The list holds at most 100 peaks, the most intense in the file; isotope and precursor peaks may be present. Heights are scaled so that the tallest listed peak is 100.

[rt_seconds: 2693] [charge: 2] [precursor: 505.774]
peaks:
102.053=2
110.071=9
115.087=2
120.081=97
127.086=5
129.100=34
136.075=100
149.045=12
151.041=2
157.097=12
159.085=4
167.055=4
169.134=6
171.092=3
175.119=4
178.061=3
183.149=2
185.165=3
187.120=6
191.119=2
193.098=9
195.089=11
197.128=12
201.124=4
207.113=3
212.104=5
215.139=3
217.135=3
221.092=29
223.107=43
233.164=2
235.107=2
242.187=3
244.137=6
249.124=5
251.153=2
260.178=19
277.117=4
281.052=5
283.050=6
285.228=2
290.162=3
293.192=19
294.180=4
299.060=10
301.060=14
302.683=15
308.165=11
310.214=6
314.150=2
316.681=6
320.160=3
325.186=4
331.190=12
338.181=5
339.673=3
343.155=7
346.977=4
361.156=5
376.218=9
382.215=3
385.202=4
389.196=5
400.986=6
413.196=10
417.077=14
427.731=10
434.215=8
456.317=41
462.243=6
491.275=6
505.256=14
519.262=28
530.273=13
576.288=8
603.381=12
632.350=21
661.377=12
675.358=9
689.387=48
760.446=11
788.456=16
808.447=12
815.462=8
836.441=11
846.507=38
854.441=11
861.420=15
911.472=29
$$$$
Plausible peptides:
- VGPNLHGIFG | 98%
PTMs: none; Bonds covered: 5 of 9; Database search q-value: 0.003; Measured neutral mass: 1009.533 Da; Specificity: one end was not made by the enzyme; Residues the ladder does not order: P3-L5, H6-G7, F9-G10
Peak identities: 110.071 = imm H | 120.081 = imm F | 157.097 = b2 | 223.107 = y2 | 325.186 = internal PNL | 338.181 = b7++ | 427.731 = y8++ | 462.243 = internal PNLH | 530.273 = y5 | 632.350 = internal PNLHGI | 675.358 = b7 | 854.441 = y8 | 911.472 = y9

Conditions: Digested with trypsin.